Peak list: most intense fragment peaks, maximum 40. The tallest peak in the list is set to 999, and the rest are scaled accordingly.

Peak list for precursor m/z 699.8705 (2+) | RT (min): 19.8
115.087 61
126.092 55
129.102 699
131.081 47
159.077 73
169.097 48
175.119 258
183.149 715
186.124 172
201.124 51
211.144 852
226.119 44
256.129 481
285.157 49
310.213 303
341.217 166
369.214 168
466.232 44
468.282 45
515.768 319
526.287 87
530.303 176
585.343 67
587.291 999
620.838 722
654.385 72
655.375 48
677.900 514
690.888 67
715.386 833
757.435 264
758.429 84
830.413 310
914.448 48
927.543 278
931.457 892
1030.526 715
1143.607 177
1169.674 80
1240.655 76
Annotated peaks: 131.081 is a2 | 159.077 is b2 | 169.097 is internal-AP | 175.119 is y1 | 183.149 is internal-PI-CO | 201.124 is internal-VT | 211.144 is internal-PI | 256.129 is b3 | 310.213 is internal-PIV | 341.217 is a4 | 369.214 is b4 | 466.232 is y10++ | 468.282 is b5 | 515.768 is y11++ | 526.287 is internal-PIVTD | 587.291 is y7 | 620.838 is y13++ | 654.385 is internal-PIVTDK | 715.386 is y8 | 830.413 is y9 | 931.457 is y10 | 1030.526 is y11 | 1143.607 is y12 | 1240.655 is y13
Proposed peptide: SAPIVTDKPSGGGGR
Confidence: 99%
Chemical formula: C58H99N19O21
Error: +0.1 ppm
Explained intensity: 76%
Cleavages seen: 8 of 14
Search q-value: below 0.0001
Organism: Dreissena polymorpha
Neutral mass: 1397.726 Da
Stretches of unproven order: S1-A2, P9-G14

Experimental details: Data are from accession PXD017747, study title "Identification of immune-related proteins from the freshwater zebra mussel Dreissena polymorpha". Sample: Dreissena polymorpha. The digestion used trypsin. Spectrometer: Q Exactive HF.